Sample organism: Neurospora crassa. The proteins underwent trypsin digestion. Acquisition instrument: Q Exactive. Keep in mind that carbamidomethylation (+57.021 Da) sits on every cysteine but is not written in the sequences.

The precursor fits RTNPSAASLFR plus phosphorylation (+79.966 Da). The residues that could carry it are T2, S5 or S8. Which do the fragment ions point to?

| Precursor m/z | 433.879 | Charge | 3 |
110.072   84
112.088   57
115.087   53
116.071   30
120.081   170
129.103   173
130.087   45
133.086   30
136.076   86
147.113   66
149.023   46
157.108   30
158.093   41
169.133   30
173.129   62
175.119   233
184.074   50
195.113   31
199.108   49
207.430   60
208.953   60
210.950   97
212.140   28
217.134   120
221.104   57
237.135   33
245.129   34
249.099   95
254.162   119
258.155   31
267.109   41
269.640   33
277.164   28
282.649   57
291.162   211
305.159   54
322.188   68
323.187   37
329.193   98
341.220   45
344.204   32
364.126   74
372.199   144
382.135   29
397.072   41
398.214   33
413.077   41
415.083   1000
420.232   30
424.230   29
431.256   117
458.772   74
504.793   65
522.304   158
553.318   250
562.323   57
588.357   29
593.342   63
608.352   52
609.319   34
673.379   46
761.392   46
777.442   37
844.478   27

The assignment to S5 agrees with b2 at 258.155 and b3 at 372.199, while the assignment to T2 does not. It is S5, and not S8, that fits y4 at 522.304 and y5 at 593.342. RTNPS[Phospho]AASLFR, with S5 as the site.

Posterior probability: 0.99
Marked peaks:
y1 175.119
immonium F 120.081
y4 522.304
b3 372.199
y2 322.188
y5 593.342
immonium R-NH3 112.088
y2-NH3 305.159
y1-NH3 158.093
b5-H3PO4 2+ 269.640
a3 344.204
b2 258.155
y1-H2O 157.108